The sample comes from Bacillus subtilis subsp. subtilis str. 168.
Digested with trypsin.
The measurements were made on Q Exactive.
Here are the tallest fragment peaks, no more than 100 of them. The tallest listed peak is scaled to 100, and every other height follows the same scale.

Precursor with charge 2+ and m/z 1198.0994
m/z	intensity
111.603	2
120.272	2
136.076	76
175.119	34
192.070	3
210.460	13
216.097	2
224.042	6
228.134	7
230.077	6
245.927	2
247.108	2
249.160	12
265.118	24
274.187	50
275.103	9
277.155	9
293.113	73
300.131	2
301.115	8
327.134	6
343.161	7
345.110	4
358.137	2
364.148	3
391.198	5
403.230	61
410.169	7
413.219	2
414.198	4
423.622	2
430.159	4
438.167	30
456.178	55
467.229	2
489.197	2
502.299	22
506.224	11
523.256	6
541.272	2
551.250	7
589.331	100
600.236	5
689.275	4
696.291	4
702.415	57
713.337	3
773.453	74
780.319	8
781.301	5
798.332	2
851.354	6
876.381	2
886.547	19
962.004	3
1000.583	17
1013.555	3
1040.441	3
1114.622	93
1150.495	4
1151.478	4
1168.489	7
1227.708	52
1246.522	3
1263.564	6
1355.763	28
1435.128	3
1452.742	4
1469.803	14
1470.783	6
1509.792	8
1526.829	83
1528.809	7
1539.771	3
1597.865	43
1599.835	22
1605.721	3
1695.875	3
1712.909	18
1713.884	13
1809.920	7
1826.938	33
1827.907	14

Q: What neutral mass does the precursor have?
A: Applying (m/z − 1.00728) × 2 yields 2394.184 Da.

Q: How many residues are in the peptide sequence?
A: Residue count: 21.

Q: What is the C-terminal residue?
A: Residue: arginine (R).

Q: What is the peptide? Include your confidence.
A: EYYINDAGNQINNLALSVEVR - 99%

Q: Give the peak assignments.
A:
136.076	imm Y
175.119	y1
228.134	internal IN
230.077	internal ND
249.160	internal YI-CO
265.118	a2
274.187	y2
275.103	b2-H2O
277.155	internal YI
293.113	b2
300.131	internal GNQ
301.115	internal NDA
327.134	internal YY
343.161	internal IND
358.137	internal NDAG
391.198	internal YIN
403.230	y3
414.198	internal INDA
438.167	b3-H2O
456.178	b3
502.299	y4
506.224	internal YIND
551.250	b4-H2O
589.331	y5
702.415	y6
773.453	y7
780.319	b6-H2O
781.301	b6-NH3
798.332	b6
851.354	b7-H2O
962.004	y18-NH3(2+)
1000.583	y9
1040.441	b9
1114.622	y10
1168.489	b10
1227.708	y11
1263.564	b11-H2O
1355.763	y12
1469.803	y13
1509.792	y14-NH3
1526.829	y14
1597.865	y15
1605.721	b14-NH3
1695.875	y16-NH3
1712.909	y16
1809.920	y17-NH3
1826.938	y17

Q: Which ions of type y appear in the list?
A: y1, y2, y3, y4, y5, y6, y7, y9, y10, y11, y12, y13, y14, y15, y16 and y17.